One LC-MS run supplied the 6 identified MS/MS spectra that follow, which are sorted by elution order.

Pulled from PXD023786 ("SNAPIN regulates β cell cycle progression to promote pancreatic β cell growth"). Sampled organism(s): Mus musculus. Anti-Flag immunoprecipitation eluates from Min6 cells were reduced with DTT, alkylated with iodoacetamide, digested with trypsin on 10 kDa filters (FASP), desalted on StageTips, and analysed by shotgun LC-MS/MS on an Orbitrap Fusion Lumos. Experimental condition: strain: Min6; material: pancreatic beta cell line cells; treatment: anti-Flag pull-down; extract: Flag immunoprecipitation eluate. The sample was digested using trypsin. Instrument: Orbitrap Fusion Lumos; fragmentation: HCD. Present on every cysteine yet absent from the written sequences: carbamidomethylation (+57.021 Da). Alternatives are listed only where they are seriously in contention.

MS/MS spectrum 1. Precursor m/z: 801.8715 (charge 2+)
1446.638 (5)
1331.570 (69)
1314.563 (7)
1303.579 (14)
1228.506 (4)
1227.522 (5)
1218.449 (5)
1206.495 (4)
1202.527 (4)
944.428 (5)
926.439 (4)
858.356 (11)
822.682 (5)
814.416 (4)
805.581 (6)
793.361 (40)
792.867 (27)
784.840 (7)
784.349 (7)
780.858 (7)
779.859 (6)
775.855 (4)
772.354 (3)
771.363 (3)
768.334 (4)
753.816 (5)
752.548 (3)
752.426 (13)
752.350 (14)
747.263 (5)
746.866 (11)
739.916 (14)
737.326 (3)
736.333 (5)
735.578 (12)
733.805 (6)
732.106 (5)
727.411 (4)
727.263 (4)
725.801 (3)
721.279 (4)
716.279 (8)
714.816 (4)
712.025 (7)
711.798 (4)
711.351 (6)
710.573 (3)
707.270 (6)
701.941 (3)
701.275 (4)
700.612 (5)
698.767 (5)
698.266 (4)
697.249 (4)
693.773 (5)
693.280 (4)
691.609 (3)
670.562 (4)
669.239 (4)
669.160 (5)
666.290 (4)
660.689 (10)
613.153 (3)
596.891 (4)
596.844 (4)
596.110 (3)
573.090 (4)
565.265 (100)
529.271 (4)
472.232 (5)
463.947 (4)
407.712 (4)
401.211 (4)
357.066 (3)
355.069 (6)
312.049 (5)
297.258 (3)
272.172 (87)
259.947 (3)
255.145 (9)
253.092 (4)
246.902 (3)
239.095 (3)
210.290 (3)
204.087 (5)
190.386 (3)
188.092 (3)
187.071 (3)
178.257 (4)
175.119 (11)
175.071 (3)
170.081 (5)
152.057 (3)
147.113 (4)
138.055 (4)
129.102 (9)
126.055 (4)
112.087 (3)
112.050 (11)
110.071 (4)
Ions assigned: [(175.119, "y1 +R"), (272.172, "y2 +P"), (401.211, "y3 +E"), (529.271, "y4 +Q"), (814.416, "y6 +ER"), (472.232, "y7(2+) +E"), (565.265, "y9(2+) +GE"), (1202.527, "b11"), (1331.570, "b12 +E"), (666.290, "b12(2+)"), (714.816, "b13(2+) +P"), (255.145, "y2-NH3"), (926.439, "y7-NH3"), (1227.522, "y10-NH3"), (1303.579, "a12"), (792.867, "precursor-H2O(2+)"), (793.361, "precursor-NH3(2+)"), (187.071, "int. GE"), (112.087, "imm. R-NH3")]
Best match: LGTSDGEEERQEPR - 0.99
Molecular formula: C63H103N21O28 | Precursor neutral mass: 1601.728 Da | Stretches of unproven order: L1-D5, G6-E7, E9-R10

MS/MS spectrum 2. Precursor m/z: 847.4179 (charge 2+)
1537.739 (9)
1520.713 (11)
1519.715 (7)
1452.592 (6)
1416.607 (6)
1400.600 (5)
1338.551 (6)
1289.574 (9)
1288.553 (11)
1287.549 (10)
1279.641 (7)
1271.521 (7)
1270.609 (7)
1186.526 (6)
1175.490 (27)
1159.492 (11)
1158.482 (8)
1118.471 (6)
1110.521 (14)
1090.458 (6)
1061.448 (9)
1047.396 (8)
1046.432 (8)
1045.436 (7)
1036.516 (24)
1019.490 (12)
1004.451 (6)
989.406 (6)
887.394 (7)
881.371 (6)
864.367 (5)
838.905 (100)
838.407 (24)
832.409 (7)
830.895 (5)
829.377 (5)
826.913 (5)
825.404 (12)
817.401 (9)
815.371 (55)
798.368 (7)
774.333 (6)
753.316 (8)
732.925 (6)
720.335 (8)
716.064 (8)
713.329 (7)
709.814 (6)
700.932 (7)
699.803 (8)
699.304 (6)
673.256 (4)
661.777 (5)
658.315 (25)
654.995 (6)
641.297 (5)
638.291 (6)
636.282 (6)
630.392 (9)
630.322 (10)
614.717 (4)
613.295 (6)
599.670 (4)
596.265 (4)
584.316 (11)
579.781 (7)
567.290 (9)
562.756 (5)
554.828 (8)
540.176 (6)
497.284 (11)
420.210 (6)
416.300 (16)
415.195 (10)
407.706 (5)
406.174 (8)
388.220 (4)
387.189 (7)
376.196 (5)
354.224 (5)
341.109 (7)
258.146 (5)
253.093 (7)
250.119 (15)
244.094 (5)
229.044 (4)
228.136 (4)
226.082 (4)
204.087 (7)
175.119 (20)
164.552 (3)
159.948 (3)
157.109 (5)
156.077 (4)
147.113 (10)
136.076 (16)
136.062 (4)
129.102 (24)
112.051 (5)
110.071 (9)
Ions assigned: [(175.119, "y1 +R"), (584.316, "y5"), (1036.516, "y10"), (1279.641, "y13 +SGV"), (1537.739, "y15 +EE"), (415.195, "b3 +REE"), (658.315, "b6 +SGV"), (1110.521, "b11"), (1519.715, "b15"), (157.109, "y1-H2O"), (567.290, "y5-NH3"), (1019.490, "y10-NH3"), (1520.713, "y15-NH3"), (641.297, "b6-NH3"), (630.322, "a6"), (838.407, "precursor-H2O(2+)"), (838.905, "precursor-NH3(2+)")]
Best match: REESGVPGPNSPPTNR - 0.90
Molecular formula: C69H112N24O26 | Precursor neutral mass: 1692.821 Da | Stretches of unproven order: S4-V6, P7-S11, P12-N15

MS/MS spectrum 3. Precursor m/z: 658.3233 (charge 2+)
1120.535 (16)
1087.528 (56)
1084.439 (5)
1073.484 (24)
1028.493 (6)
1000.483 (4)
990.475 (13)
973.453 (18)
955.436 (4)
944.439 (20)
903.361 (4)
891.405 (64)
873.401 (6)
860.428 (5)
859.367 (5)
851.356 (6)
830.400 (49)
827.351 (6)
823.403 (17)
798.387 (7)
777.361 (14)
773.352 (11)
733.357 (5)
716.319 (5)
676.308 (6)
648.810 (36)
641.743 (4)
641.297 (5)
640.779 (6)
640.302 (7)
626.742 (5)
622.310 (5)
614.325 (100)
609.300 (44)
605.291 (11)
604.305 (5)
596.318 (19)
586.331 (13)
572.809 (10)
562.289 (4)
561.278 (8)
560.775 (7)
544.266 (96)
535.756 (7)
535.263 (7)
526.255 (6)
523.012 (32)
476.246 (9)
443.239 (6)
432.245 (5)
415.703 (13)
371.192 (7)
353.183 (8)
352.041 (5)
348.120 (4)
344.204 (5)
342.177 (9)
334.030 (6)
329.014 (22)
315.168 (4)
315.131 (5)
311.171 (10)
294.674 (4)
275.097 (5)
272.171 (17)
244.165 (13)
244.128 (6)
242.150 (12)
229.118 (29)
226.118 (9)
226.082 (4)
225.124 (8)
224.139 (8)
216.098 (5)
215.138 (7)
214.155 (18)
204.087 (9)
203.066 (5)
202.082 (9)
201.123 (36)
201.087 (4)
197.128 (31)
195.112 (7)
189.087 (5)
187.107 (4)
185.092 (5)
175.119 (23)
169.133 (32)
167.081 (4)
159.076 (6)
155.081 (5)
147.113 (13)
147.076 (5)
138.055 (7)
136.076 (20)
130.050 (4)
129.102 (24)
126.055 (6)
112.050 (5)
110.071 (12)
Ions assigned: [(147.113, "y1 +K"), (244.165, "y2 +P"), (432.245, "y4 +ST"), (676.308, "y6 +DE"), (777.361, "y7 +T"), (891.405, "y8 +N"), (990.475, "y9 +V"), (1087.528, "y10 +P"), (544.266, "y10(2+)"), (229.118, "b2 +VE"), (129.102, "y1-H2O"), (873.401, "y8-H2O"), (973.453, "y9-NH3"), (535.263, "y10-H2O(2+)"), (535.756, "y10-NH3(2+)"), (201.123, "a2"), (311.171, "int. PVN"), (315.168, "int. VNT")]
Best match: VEPVNTDESTPK - 0.99
Molecular formula: C55H90N14O23 | Precursor neutral mass: 1314.632 Da | Stretches of unproven order: V1-E2, D7-E8, S9-T10
Further peaks fit a co-eluting peptide: QLENPQETAER/2 at m/z 657.82, with y1 175.119, b2 242.150, b3 371.192, y4 476.246, y5 605.291, y7 830.400, y8 944.439, y9 1073.484

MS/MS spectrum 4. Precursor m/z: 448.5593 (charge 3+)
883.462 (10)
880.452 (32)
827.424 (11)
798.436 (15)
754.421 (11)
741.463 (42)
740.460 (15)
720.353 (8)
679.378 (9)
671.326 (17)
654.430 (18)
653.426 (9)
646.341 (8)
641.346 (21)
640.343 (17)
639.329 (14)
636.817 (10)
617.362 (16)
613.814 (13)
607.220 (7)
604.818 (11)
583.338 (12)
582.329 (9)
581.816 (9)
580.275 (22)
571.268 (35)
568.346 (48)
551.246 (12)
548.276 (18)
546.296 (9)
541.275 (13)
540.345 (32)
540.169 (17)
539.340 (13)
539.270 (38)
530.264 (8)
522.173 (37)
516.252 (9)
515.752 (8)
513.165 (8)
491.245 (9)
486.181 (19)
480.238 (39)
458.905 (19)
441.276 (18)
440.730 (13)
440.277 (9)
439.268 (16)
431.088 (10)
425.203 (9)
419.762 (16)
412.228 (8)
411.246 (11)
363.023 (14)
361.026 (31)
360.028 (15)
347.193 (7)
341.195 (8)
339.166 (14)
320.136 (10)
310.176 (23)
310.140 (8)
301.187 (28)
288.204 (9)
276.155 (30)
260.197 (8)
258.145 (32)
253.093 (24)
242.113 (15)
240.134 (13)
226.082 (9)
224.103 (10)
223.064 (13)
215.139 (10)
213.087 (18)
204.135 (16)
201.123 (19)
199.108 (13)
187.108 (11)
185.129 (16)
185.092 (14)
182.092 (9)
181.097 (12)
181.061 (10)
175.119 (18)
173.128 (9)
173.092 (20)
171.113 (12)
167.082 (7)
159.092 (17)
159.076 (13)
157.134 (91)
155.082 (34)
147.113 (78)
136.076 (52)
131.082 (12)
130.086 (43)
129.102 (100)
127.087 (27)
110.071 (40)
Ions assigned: [(147.113, "y1 +K"), (260.197, "y2 +L"), (617.362, "y5 +TQQ"), (754.421, "y6 +H"), (883.462, "y7 +E"), (515.752, "y8(2+) +M(ox)"), (580.275, "y9(2+) +E"), (636.817, "y10(2+) +L"), (185.129, "b2 +AL"), (129.102, "y1-H2O"), (130.086, "y1-NH3"), (548.276, "y9-CH4SO(2+)"), (571.268, "y9-H2O(2+)"), (604.818, "y10-CH4SO(2+)"), (157.134, "a2"), (110.071, "imm. H"), (516.252, "y8(2+) M+1")]
Best match: ALEM(ox)EHTQQLK - 0.99
Molecular formula: C56H94N16O20S | Precursor neutral mass: 1342.656 Da | Stretches of unproven order: T7-Q9
Further peaks fit a co-eluting peptide: ASNGDAWVEAHGK/3 at m/z 447.88, with b2 159.076, y2 204.135, y3 341.195, y4 412.228, y5 541.275, y6 640.343

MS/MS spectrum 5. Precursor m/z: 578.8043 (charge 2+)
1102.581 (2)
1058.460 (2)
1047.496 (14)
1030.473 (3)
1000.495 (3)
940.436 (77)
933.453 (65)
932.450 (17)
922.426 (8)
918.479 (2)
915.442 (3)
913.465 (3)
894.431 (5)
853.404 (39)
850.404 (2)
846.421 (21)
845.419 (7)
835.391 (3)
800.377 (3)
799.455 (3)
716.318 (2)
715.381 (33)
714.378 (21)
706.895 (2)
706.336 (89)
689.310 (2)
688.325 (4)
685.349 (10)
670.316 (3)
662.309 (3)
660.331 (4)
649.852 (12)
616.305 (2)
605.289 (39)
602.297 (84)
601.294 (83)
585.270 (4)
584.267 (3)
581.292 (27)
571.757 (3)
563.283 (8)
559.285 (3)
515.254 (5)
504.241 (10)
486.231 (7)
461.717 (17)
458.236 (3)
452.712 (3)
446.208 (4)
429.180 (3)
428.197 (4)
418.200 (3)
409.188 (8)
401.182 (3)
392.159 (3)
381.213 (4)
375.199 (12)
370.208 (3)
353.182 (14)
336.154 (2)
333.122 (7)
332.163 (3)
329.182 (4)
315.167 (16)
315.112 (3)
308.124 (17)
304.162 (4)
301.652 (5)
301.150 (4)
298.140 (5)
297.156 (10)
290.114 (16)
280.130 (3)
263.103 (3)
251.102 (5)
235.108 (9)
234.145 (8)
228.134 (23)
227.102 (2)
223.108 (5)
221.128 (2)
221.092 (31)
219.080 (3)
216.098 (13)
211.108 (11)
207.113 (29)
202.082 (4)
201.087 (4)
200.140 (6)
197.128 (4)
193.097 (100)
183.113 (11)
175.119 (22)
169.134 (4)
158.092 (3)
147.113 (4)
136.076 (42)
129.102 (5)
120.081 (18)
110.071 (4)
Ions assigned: [(147.113, "y1 +K"), (234.145, "y2 +S"), (685.349, "y6"), (800.377, "y7 +D"), (913.465, "y8 +L"), (1000.495, "y9 +S"), (601.294, "b5"), (301.150, "b5(2+)"), (129.102, "y1-H2O"), (584.267, "b5-NH3")]
Best match: RSLDEPQPSK - 0.90
Molecular formula: C48H81N15O18 | Precursor neutral mass: 1155.594 Da | Stretches of unproven order: P6-P8

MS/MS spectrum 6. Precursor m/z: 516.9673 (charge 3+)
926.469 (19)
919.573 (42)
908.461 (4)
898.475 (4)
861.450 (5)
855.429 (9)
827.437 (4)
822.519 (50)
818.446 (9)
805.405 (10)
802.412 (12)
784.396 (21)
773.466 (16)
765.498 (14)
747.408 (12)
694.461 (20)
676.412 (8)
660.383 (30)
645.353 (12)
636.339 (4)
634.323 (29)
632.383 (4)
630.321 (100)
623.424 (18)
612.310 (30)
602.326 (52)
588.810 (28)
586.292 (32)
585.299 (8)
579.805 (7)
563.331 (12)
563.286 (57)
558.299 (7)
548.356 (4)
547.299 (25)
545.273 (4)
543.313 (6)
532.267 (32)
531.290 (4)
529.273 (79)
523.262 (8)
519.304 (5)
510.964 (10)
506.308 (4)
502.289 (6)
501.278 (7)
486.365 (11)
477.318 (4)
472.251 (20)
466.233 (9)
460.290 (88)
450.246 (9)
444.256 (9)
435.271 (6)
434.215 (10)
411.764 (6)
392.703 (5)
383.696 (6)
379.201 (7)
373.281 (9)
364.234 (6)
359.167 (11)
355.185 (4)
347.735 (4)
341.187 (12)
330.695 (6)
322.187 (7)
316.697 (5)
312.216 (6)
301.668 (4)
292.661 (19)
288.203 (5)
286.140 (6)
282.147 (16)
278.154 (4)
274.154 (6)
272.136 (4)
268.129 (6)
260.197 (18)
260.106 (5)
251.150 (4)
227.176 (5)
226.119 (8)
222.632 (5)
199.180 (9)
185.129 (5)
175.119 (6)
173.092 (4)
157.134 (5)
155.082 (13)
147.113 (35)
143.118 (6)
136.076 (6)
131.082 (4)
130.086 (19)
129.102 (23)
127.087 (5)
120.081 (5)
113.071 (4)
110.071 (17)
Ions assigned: [(147.113, "y1 +K"), (260.197, "y2 +I"), (373.281, "y3 +I"), (486.365, "y4 +L"), (623.424, "y5 +H"), (312.216, "y5(2+)"), (694.461, "y6 +A"), (347.735, "y6(2+)"), (765.498, "y7 +A"), (822.519, "y8 +G"), (411.764, "y8(2+)"), (919.573, "y9 +P"), (460.290, "y9(2+)"), (272.136, "b2 +RD"), (359.167, "b3 +S"), (472.251, "b4 +L"), (529.273, "b5 +G"), (630.321, "b6 +T"), (784.396, "b8 +PG"), (392.703, "b8(2+)"), (855.429, "b9 +A"), (926.469, "b10 +A"), (532.267, "b11(2+) +H"), (588.810, "b12(2+) +L"), (645.353, "b13(2+) +I"), (129.102, "y1-H2O"), (130.086, "y1-NH3"), (612.310, "b6-H2O"), (355.185, "b7-H2O(2+)"), (383.696, "b8-H2O(2+)"), (908.461, "b10-H2O"), (523.262, "b11-H2O(2+)"), (579.805, "b12-H2O(2+)"), (444.256, "a4"), (501.278, "a5"), (602.326, "a6"), (827.437, "a9"), (898.475, "a10"), (510.964, "precursor-H2O(3+)"), (127.087, "int. PG-CO"), (155.082, "int. PG"), (199.180, "int. LI-CO"), (226.119, "int. PGA"), (227.176, "int. LI"), (251.150, "int. HL"), (322.187, "int. AHL"), (364.234, "int. HLI"), (434.215, "int. PGAAH"), (435.271, "int. AHLI"), (477.318, "int. HLII"), (547.299, "int. PGAAHL"), (110.071, "imm. H")]
Best match: RDSLGTPGAAHLIIK - 0.99
Molecular formula: C68H117N21O20 | Precursor neutral mass: 1547.880 Da | Stretches of unproven order: R1-D2
Further peaks fit a co-eluting peptide: MQKEITALAPSTMK/3 at m/z 516.94, with b2 260.106, y2 278.154, y3 379.201, y4 466.233, y5 563.286, y6 634.323, y7 747.408, b7 802.412, y8 818.446